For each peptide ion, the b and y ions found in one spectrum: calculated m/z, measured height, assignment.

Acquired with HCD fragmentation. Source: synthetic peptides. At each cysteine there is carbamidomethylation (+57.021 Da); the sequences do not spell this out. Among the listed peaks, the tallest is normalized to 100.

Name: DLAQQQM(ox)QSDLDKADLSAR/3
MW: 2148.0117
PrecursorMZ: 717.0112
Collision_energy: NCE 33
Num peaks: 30
175.119 20 y_1
229.118 100 b_2
246.156 4 y_2
300.155 29 b_3
333.188 18 y_3
380.719 9 y_7++
428.214 9 b_4
438.233 7 y_8++
446.272 45 y_4
494.775 12 y_9++
552.288 7 y_10++
556.273 5 b_5
561.299 25 y_5
595.804 27 y_11++
632.336 46 y_6
659.833 20 y_12++
733.351 41 y_13++
760.431 25 y_7
797.380 25 y_14++
861.410 32 y_15++
875.458 21 y_8
908.923 9 b_16++
925.439 16 y_16++
952.439 7 b_17++
960.958 23 y_17++
988.542 16 y_9
1103.569 11 y_10
1190.601 20 y_11
1318.660 7 y_12
1465.695 5 y_13

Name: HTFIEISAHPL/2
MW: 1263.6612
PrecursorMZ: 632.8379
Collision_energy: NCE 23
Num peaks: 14
132.102 10 y_1
229.155 100 y_2
239.114 61 b_2
366.214 8 y_3
386.182 8 b_3
518.764 41 b_9++
524.283 9 y_5
628.309 14 b_5
766.409 14 y_7
879.493 8 y_8
899.462 15 b_8
1026.562 46 y_9
1036.521 54 b_9
1127.609 23 y_10

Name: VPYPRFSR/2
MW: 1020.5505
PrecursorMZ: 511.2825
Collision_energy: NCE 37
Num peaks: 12
175.119 21 y_1
197.128 18 b_2
331.690 17 y_5++
360.192 2 b_3
409.219 8 y_3
413.222 8 y_6++
461.748 100 y_7++
613.346 2 b_5
662.373 13 y_5
825.437 7 y_6
847.446 5 b_7
922.489 8 y_7

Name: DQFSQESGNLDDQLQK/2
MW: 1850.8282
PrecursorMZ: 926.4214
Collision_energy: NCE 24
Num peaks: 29
147.113 20 y_1
244.093 86 b_2
275.171 25 y_2
388.255 24 y_3
391.161 41 b_3
478.193 22 b_4
516.314 14 y_4
606.252 16 b_5
631.341 24 y_5
687.828 8 y_12++
731.344 10 y_13++
735.294 41 b_6
746.368 43 y_6
804.879 59 y_14++
822.326 16 b_7
859.452 27 y_7
879.348 4 b_8
973.495 18 y_8
993.391 8 b_9
1030.516 57 y_9
1106.475 16 b_10
1117.548 100 y_10
1221.502 6 b_11
1246.591 55 y_11
1374.650 18 y_12
1461.682 33 y_13
1464.587 4 b_13
1577.671 4 b_14
1608.750 6 y_14

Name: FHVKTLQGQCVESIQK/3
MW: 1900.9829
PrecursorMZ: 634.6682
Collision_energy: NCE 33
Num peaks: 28
147.113 26 y_1
275.171 33 y_2
285.135 100 b_2
384.203 37 b_3
388.255 8 y_3
432.218 3 y_7++
456.259 8 b_8++
475.287 34 y_4
512.298 7 b_4
600.303 7 b_10++
604.330 52 y_5
613.346 7 b_5
649.837 2 b_11++
703.398 38 y_6
714.359 7 b_12++
726.430 8 b_6
757.875 8 b_13++
759.901 9 y_13++
809.435 29 y_14++
854.488 12 b_7
863.429 56 y_7
877.965 3 y_15++
911.510 3 b_8
991.488 3 y_8
1039.568 8 b_9
1048.509 36 y_9
1176.568 7 y_10
1390.699 8 y_12

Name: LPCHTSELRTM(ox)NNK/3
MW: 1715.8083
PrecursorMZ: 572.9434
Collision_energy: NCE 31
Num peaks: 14
147.113 21 y_1
211.144 25 b_2
261.156 8 y_2
371.175 17 b_3
446.737 54 y_7++
508.234 17 b_4
554.774 12 y_9++
605.298 42 y_10++
673.828 83 y_11++
753.843 100 y_12++
785.859 12 b_13++
802.369 46 y_13++
825.356 12 b_7
1108.542 4 y_9

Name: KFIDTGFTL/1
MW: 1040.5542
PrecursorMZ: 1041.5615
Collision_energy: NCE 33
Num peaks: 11
233.150 12 y_2
276.171 38 b_2
380.218 4 y_3
389.255 96 b_3
504.282 100 b_4
538.287 8 y_5
605.329 48 b_5
653.314 11 y_6
662.351 44 b_6
809.419 74 b_7
910.467 40 b_8